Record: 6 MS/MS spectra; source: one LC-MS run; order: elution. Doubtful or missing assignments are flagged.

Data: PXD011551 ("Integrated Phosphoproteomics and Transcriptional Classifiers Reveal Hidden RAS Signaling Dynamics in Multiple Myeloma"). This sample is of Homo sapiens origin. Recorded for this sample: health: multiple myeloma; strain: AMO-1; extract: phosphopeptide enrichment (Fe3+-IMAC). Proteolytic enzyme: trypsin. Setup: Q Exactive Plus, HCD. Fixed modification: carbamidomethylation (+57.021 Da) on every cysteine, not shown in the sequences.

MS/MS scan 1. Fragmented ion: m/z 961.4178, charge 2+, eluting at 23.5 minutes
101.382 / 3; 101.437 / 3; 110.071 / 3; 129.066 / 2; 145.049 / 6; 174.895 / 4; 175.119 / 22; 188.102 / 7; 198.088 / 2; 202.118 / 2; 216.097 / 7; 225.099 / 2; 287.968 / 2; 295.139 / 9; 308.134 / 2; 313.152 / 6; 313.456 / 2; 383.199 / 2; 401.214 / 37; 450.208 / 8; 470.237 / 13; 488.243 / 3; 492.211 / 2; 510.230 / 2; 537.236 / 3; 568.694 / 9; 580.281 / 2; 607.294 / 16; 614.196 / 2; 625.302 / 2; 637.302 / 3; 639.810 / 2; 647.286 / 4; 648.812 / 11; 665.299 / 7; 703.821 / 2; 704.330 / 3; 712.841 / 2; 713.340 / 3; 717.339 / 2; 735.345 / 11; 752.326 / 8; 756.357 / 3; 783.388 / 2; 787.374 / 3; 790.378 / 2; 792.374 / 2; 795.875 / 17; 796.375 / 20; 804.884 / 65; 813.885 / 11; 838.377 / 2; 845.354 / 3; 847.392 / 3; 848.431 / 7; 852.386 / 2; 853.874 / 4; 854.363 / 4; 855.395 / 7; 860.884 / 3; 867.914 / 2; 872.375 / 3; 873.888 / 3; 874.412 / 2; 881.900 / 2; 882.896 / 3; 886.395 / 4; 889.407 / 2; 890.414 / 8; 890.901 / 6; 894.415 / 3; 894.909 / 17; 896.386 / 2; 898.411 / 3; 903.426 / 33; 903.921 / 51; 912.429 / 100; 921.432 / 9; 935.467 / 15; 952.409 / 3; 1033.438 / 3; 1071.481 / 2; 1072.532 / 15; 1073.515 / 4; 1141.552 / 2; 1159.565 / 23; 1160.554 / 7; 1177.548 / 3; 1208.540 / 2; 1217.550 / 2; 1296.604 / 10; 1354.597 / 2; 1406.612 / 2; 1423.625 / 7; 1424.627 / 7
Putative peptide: NTPSQHSHSIQHS[+79.9663]PER
Confidence: secure
Competing matches: -
Matched intensity: 61%; Source protein: Bcl-2-associated transcription factor 1 (BCLAF1, Q9NYF8); Location: 256-271
Fragment ions:
immonium H 110.07
y1 175.12
a2 188.10
b2-H2O 198.09
b2 216.10
internal-HS 225.10
b3-H2O 295.14
b3 313.15
y3-H2O 383.20
y3 401.21
internal-PSQH 450.21
y4-H3PO4 470.24
b5-H2O 510.23
y10-H3PO4²⁺ 580.28
y5-H3PO4 607.29
a6 637.30
b6-H2O 647.29
y11-H3PO4²⁺ 648.81
b6 665.30
y12-H3PO4²⁺ 712.84
y12-H3PO4²⁺+i 713.34
y6-H3PO4 735.35
b7 752.33
y13-H3PO4²⁺ 756.36
y14-H3PO4²⁺ 804.88
y14-NH3²⁺ 845.35
y7-H3PO4 848.43
y14²⁺ 853.87
y15-H3PO4²⁺ 855.40
b8-NH3 872.38
b8 889.41
precursor-H3PO4²⁺ 912.43
y8-H3PO4 935.47
precursor-H2O²⁺ 952.41
y8 1033.44
b10-H2O 1071.48
y9-H3PO4 1072.53
y10-H3PO4 1159.57
b11 1217.55
y11-H3PO4 1296.60
b13-H3PO4 1423.63
b13-H3PO4+i 1424.63

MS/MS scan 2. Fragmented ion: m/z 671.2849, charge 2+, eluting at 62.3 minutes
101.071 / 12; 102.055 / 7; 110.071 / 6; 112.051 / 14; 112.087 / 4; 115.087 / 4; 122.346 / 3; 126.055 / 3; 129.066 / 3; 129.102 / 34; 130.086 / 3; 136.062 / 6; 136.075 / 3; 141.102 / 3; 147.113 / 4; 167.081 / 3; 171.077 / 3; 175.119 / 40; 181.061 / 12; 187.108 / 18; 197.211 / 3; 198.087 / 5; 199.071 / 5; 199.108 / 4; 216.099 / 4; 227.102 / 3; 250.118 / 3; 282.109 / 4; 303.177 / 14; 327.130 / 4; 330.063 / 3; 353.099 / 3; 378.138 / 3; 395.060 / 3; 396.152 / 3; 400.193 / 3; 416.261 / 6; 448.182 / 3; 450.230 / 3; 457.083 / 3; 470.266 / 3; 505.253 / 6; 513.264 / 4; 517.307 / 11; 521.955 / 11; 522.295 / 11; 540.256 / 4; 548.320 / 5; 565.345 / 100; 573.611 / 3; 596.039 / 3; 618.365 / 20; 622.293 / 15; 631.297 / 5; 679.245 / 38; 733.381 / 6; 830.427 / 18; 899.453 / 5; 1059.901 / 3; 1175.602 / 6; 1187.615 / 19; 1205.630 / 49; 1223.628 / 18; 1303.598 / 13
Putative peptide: ESQS[+79.9663]PDTTIQR
Confidence: probable
Competing matches: -
Matched intensity: 26%; Source protein: Transportin-1 (TNPO1, Q92973); Location: 29-39
Fragment ions:
immonium Q 101.07
a1 102.06
immonium R-NH3 112.09
y1 175.12
b2-H2O 199.07
y2 303.18
b3-H2O 327.13
y3 416.26
y8-H3PO4²⁺ 450.23
y4 517.31
y5 618.37
precursor-H3PO4²⁺ 622.29
y6 733.38
y7 830.43
y8-H3PO4 899.45

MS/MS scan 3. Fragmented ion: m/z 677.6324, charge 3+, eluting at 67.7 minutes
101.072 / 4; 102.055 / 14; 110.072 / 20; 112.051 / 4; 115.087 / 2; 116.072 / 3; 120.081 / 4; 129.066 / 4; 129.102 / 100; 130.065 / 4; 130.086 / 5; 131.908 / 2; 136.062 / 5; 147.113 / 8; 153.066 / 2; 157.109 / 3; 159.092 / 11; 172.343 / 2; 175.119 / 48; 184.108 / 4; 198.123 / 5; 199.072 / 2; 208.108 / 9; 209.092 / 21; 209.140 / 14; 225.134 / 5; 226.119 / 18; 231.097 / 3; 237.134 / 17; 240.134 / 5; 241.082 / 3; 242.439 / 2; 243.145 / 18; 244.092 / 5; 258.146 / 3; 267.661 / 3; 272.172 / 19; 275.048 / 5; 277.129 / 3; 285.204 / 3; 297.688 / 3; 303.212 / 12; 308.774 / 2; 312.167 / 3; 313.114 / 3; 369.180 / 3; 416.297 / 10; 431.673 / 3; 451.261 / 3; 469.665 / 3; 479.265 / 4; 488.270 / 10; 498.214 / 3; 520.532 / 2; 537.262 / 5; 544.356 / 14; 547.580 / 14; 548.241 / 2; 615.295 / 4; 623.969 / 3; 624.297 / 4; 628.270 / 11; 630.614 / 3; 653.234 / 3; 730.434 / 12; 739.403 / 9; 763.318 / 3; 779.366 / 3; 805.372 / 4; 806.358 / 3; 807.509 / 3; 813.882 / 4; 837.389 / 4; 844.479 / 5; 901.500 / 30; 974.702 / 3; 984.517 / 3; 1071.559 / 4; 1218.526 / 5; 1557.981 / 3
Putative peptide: NKS[+79.9663]NEDQSM[+15.9949]GNWQIKR
Confidence: favoured
Competing matches: NKSNEDQS[+79.9663]M[+15.9949]GNWQIKR (outside chance)
Source protein: Prelamin-A/C (LMNA, P02545); Location: 456-471
Fragment ions for the leading candidate:
immonium Q 101.07
immonium E 102.06
y1-H2O 157.11
immonium W 159.09
y1 175.12
b2-H2O 225.13
b2-NH3 226.12
b2 243.15
y2-H2O 285.20
y2 303.21
b3-H3PO4 312.17
y3 416.30
y4 544.36
b5 653.23
y5 730.43
y6 844.48
y7 901.50

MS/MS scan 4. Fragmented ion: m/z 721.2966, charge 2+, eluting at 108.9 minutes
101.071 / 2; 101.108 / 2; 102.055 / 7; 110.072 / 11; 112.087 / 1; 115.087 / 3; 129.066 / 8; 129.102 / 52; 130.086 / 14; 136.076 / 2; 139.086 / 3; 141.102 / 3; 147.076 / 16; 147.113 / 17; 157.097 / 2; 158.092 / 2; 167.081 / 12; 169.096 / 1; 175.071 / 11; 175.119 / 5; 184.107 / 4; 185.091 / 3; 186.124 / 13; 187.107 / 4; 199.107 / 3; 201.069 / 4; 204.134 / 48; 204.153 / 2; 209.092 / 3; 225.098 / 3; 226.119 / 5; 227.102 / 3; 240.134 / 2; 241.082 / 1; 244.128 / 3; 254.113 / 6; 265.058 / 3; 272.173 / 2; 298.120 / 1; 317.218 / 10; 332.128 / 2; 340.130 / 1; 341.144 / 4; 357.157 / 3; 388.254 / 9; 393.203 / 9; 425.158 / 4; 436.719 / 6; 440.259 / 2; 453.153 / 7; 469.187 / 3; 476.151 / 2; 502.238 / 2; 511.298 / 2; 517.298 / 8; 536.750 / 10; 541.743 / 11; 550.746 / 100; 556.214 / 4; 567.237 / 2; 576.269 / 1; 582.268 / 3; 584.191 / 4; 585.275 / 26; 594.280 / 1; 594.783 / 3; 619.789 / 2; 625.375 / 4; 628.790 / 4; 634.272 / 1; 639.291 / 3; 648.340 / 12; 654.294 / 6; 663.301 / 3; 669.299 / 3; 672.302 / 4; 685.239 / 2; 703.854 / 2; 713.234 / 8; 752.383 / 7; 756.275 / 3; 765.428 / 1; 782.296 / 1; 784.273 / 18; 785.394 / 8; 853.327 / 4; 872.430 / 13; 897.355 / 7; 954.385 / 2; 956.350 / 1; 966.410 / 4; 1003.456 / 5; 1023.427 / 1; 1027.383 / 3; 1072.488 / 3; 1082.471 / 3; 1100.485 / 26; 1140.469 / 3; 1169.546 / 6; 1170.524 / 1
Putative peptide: SSPS[+79.9663]MSHMEALGK
Confidence: secure
Competing matches: -
Matched intensity: 49%; Source protein: Calmodulin-regulated spectrin-associated protein 3 (CAMSAP3, Q9P1Y5); Location: 379-391
Fragment ions:
immonium K 101.11
immonium E 102.06
immonium H 110.07
y1-H2O 129.10
y1-NH3 130.09
a2 147.08
y1 147.11
b2 175.07
y2-H2O 186.12
y2-NH3 187.11
y2 204.13
a3 244.13
b3-H2O 254.11
y3 317.22
internal-MEA 332.13
b4-H3PO4 341.14
y4 388.25
y7²⁺ 393.20
y8²⁺ 436.72
internal-HMEA 469.19
y9²⁺ 502.24
y5 517.30
y10-H3PO4²⁺ 536.75
y11-H3PO4²⁺ 585.28
y12-H3PO4²⁺ 628.79
y6 648.34
precursor-H3PO4²⁺ 672.30
y7 785.39
y8 872.43
y10-H3PO4 1072.49
y11-H3PO4 1169.55

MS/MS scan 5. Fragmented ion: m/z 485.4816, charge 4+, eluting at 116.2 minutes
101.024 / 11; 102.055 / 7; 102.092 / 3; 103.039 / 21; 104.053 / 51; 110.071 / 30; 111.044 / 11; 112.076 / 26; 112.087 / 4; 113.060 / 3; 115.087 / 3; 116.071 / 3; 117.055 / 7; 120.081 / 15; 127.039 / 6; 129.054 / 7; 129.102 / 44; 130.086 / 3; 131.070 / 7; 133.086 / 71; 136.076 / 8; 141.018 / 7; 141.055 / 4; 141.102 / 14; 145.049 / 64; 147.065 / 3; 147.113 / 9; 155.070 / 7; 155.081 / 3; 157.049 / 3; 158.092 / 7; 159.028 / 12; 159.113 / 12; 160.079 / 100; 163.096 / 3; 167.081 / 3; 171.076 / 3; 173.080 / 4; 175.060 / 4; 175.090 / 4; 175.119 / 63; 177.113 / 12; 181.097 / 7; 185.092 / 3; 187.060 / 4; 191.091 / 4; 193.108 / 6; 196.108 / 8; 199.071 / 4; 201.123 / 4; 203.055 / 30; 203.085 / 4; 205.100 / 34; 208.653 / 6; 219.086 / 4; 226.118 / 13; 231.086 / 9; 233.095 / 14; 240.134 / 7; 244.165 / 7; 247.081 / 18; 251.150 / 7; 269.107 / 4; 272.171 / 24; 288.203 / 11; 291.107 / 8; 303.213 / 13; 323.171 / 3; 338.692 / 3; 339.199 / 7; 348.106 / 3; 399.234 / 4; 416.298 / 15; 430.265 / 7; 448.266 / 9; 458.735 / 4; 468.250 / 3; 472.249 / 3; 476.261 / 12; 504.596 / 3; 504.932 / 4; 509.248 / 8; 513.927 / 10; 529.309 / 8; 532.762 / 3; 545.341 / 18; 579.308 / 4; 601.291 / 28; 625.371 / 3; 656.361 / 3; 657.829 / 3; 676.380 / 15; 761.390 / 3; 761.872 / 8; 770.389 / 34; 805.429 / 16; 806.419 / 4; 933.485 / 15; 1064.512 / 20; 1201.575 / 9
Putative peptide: MTPS[+79.9663]KIHMQEMELKR
Confidence: probable
Competing matches: MT[+79.9663]PSKIHMQEMELKR (outside chance)
Matched intensity: 31%; Source protein: RalBP1-associated Eps domain-containing protein 1 (REPS1, Q96D71); Location: 458-472
Fragment ions for the leading candidate:
immonium E 102.06
immonium M 104.05
immonium H 110.07
immonium R-NH3 112.09
y1-NH3 158.09
y1 175.12
a2 205.10
y3²⁺ 208.65
b2 233.10
y2 303.21
y5²⁺ 338.69
y3 416.30
y7-NH3²⁺ 458.74
y8²⁺ 532.76
y4 545.34
y9²⁺ 601.29
y10²⁺ 657.83
y5 676.38
y6 805.43
y7 933.49
y8 1064.51
y9 1201.58

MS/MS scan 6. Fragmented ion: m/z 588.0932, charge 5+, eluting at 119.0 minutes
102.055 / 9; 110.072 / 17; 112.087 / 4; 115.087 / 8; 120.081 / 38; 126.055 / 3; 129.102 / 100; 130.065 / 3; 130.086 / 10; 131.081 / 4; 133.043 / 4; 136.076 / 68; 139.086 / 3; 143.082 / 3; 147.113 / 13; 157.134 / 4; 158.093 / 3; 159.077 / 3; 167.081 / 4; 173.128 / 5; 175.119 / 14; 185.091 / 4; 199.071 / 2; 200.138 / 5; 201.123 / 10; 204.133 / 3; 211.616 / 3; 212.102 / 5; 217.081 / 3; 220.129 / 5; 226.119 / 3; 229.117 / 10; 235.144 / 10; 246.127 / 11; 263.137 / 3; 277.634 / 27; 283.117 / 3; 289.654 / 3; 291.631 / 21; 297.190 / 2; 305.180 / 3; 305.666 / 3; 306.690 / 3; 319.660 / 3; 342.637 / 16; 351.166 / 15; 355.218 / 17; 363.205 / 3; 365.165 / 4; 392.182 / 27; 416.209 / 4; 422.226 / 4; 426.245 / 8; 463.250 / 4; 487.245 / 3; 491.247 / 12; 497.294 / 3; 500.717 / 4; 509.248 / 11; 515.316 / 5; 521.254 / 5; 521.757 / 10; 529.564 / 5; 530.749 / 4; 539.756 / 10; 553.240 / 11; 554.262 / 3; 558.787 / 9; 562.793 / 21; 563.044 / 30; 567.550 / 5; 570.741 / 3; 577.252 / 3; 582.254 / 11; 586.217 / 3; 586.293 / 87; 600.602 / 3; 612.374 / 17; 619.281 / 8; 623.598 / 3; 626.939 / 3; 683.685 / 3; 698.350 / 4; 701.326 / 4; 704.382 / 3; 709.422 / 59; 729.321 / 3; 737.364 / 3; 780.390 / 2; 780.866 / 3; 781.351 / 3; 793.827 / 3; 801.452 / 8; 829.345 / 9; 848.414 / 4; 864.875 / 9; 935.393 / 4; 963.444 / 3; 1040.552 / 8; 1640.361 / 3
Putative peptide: RAHGCFPEGRS[+79.9663]PPGAAASAAAKPPPLSAK
Confidence: probable
Competing matches: -
Matched intensity: 44%; Source protein: Interferon regulatory factor 2-binding protein 2 (IRF2BP2, Q7Z5L9); Location: 61-89
Fragment ions:
immonium E 102.06
immonium H 110.07
immonium R-NH3 112.09
immonium F 120.08
y1-H2O 129.10
y1-NH3 130.09
immonium C(cam) 133.04
y1 147.11
y2-H2O 200.14
y2-NH3 201.12
b4²⁺ 211.62
internal-PGA 226.12
b5-NH3²⁺ 283.12
b5²⁺ 291.63
internal-AKP 297.19
y3 305.18
y6²⁺ 306.69
y7²⁺ 355.22
b6²⁺ 365.17
b4 422.23
y5 515.32
b14³⁺ 529.56
b15³⁺ 553.24
a5 554.26
b5 582.25
b17³⁺ 600.60
y6 612.37
b11-H3PO4²⁺ 619.28
a6 701.33
y7 709.42
b6 729.32
b14²⁺ 793.83
y18²⁺ 801.45
b15²⁺ 829.35
b16²⁺ 864.88
b18-NH3²⁺ 935.39